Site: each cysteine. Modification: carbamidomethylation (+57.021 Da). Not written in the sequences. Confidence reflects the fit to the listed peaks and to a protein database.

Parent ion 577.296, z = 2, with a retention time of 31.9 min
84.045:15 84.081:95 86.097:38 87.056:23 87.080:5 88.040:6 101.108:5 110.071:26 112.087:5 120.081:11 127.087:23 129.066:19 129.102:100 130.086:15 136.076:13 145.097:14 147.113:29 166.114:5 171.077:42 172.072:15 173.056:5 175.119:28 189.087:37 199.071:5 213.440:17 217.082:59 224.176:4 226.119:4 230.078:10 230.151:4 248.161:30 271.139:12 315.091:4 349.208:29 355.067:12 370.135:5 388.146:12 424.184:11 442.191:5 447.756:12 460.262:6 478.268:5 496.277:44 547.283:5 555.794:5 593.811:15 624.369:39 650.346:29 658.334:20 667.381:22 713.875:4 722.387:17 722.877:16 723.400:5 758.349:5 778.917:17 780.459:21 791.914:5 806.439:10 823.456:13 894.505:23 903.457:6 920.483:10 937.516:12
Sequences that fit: {"TDNGVK[Carbamyl]FTTK": 0.90}
Calculated mass: 1152.5775 Da | Intensity explained: 52% | Protein's organism: Dreissena polymorpha | Measured neutral mass: 1152.577 Da | Residues the ladder does not order: T1-D2, N3-G4
Fragment matches: y1-H2O+ (129.10), immonium K-NH3 (84.08), b2+ (217.08), y4+ (496.28), a2+ (189.09), y2+ (248.16), y5-NH3+ (650.35), y3+ (349.21), y1+ (147.11), immonium N (87.06), y5+ (667.38), y1-NH3+ (130.09), y8+ (937.52), b4+ (388.15), NGV internal (271.14), immonium F (120.08), y8-NH3+ (920.48), y7-NH3+ (806.44), immonium D (88.04), b4-H2O+ (370.14), immonium K (101.11), y4-H2O+ (478.27), b2-H2O+ (199.07), y2-H2O+ (230.15)

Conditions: This one is from Dreissena polymorpha. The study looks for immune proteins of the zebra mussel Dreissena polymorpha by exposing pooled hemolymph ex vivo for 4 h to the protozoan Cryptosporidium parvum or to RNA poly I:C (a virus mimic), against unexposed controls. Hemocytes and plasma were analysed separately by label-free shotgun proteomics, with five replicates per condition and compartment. The protein sample was treated with trypsin for digestion. Instrument | Q Exactive HF.